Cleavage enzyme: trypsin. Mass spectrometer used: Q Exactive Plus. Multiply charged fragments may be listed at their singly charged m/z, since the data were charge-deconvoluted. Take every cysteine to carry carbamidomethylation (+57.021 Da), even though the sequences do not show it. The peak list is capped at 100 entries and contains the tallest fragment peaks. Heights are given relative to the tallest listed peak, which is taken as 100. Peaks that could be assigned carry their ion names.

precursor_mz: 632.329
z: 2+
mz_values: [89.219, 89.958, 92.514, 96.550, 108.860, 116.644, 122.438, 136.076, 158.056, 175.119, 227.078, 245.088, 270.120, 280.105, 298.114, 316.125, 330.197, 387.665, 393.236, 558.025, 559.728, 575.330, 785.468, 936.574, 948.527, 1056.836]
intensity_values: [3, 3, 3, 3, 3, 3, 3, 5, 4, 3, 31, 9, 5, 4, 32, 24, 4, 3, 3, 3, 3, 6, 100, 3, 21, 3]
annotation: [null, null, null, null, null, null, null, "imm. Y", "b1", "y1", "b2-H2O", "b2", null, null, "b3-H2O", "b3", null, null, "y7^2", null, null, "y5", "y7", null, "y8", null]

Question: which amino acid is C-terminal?
The residue is arginine (R).

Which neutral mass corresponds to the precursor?
M = (m/z − 1.00728) × 2 = 1262.643 Da.

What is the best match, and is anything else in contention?
(+43.01)-NSAYPLGMVLR
How sure: fairly high, 90%

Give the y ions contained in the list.
y1, y5, y7 and y8.